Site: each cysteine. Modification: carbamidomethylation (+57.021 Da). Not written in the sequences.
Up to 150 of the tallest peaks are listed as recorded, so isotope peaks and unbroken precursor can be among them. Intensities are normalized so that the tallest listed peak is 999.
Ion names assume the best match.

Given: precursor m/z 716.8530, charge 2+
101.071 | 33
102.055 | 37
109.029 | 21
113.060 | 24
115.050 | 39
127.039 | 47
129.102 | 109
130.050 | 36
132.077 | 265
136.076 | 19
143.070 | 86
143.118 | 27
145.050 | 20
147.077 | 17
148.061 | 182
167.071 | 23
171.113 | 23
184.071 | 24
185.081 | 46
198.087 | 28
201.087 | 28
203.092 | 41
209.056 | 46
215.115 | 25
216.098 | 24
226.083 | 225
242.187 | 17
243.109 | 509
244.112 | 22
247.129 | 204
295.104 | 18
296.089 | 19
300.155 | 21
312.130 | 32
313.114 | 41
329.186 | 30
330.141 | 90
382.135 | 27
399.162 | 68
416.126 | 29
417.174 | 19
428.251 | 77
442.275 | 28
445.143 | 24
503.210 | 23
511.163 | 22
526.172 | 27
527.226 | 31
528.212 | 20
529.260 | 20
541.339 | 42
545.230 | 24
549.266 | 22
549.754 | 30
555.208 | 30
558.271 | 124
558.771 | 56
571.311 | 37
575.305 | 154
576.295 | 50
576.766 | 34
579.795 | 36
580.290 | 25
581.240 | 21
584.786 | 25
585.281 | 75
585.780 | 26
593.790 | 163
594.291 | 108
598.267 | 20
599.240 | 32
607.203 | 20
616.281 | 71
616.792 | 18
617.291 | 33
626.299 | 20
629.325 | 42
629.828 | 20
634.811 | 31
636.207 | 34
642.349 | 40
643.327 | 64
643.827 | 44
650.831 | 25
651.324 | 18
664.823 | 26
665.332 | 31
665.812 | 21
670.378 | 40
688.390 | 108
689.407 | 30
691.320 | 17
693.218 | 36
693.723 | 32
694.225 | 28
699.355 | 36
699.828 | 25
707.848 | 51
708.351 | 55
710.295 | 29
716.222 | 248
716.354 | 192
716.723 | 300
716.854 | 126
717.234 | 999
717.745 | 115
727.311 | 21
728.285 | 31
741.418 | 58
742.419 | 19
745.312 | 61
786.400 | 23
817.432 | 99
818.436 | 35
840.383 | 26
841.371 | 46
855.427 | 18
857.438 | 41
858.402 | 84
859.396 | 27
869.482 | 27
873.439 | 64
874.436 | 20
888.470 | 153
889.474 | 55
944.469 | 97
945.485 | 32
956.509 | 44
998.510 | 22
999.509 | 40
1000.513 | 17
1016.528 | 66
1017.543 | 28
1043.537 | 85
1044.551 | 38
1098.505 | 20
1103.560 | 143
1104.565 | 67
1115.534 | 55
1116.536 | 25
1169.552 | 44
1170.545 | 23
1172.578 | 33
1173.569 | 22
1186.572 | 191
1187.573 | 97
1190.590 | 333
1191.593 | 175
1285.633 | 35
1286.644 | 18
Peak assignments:
| m/z | ion |
|---|---|
| 101.071 | imm Q |
| 102.055 | imm E |
| 130.050 | y1-H2O |
| 143.118 | int AV-CO |
| 148.061 | y1 |
| 171.113 | int AV |
| 198.087 | int QS-H2O |
| 201.087 | int AE |
| 215.115 | a2 |
| 216.098 | int QS |
| 226.083 | b2-NH3 |
| 242.187 | int LK |
| 243.109 | b2 |
| 244.112 | b2 iso1 |
| 247.129 | y2 |
| 300.155 | y3-H2O |
| 312.130 | b3-H2O |
| 313.114 | b3-NH3 |
| 330.141 | b3 |
| 399.162 | b4-H2O |
| 417.174 | b4 |
| 428.251 | int KEAV |
| 527.226 | b5-H2O |
| 545.230 | b5 |
| 549.266 | b10-H2O++ |
| 549.754 | b10-NH3++ |
| 558.271 | b10++ |
| 558.771 | b10++ iso1 |
| 575.305 | y5 |
| 584.786 | b11-H2O++ |
| 585.281 | b11-NH3++ |
| 585.780 | b11-NH3++ iso1 |
| 593.790 | b11++ |
| 594.291 | b11++ iso1 |
| 599.240 | b6-NH3 |
| 634.811 | b12-NH3++ |
| 643.327 | b12++ |
| 643.827 | b12++ iso1 |
| 650.831 | y12-H2O++ |
| 670.378 | y6-H2O |
| 688.390 | y6 |
| 707.848 | precursor-H2O++ |
| 708.351 | precursor-H2O++ iso1 |
| 716.854 | precursor++ |
| 728.285 | b7-NH3 |
| 745.312 | b7 |
| 817.432 | y7 |
| 818.436 | y7 iso1 |
| 840.383 | b8-H2O |
| 841.371 | b8-NH3 |
| 858.402 | b8 |
| 888.470 | y8 |
| 889.474 | y8 iso1 |
| 998.510 | y9-H2O |
| 999.509 | y9-NH3 |
| 1000.513 | y9-NH3 iso1 |
| 1016.528 | y9 |
| 1098.505 | b10-NH3 |
| 1103.560 | y10 |
| 1104.565 | y10 iso1 |
| 1115.534 | b10 |
| 1116.536 | b10 iso1 |
| 1169.552 | b11-NH3 |
| 1170.545 | b11-NH3 iso1 |
| 1172.578 | y11-H2O |
| 1186.572 | b11 |
| 1187.573 | b11 iso1 |
| 1190.590 | y11 |
| 1191.593 | y11 iso1 |
| 1285.633 | b12 |
| 1286.644 | b12 iso1 |
Peptide matches:
- NQSSQAELKEAVE 99%
Calculated monoisotopic mass: 1431.6842 Da
Error: +5.1 ppm
Backbone bonds with an ion: 10 of 12
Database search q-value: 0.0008
Source protein: Chromogranin-A (CHGA, P10645)

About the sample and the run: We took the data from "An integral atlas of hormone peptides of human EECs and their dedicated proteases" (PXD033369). The analysed material came from Homo sapiens. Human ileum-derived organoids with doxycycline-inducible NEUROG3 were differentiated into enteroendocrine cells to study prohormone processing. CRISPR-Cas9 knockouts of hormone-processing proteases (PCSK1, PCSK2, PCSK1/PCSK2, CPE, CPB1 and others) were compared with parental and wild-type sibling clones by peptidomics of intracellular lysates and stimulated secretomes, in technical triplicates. There was no protease digestion in this experiment. Instrument | Orbitrap Exploris 480.